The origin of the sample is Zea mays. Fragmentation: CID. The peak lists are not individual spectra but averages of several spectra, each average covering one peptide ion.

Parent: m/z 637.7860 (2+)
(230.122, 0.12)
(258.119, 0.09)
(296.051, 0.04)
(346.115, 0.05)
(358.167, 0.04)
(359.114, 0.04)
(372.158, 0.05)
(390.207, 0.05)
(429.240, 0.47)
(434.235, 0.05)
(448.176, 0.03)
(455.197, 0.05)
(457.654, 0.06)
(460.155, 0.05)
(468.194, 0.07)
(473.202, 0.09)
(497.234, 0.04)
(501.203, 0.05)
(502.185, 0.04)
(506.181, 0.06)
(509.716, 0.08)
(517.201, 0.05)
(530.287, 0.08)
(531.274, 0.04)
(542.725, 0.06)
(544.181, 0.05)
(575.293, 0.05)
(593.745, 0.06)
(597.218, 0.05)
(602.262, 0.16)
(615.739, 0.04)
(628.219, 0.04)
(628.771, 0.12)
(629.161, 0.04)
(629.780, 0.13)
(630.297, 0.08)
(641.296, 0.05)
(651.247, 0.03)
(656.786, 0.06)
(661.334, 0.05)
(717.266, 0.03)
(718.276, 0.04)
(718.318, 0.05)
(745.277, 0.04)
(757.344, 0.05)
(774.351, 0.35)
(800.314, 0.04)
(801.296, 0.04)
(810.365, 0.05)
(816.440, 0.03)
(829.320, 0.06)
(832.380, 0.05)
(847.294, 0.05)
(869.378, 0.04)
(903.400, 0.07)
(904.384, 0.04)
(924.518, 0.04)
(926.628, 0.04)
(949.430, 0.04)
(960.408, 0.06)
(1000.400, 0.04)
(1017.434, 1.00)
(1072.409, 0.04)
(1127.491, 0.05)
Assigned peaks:
| m/z | ion |
|---|---|
| 429.240 | y5 |
| 530.287 | y6 +T |
| 774.351 | y8 +DE |
| 903.400 | y9 +E |
| 960.408 | y10 +G |
| 1017.434 | y11 +G |
| 602.262 | y12^2+ +W |
| 258.119 | b2 +AW |
| 372.158 | b4 +GG |
| 501.203 | b5 +E |
| 745.277 | b7 +DE |
| 1000.400 | b10 +TPG |
| 757.344 | y8-17 |
| 593.745 | y12-17^2+ |
| 230.122 | a2 |
| 473.202 | a5 |
| 717.266 | a7 |
| 628.771 | parent-18^2+ |
| 346.115 | internal DET |
| 359.114 | internal GGED |
Suggested sequence: AWGGEDETPGAGK
Estimated confidence: confident, 99%
Other contenders: none in contention
PTMs: none | Formula: C54H79N15O21 | Explained intensity: 58% | Order not shown by the fragments: D6-E7, P9-G10, A11-K13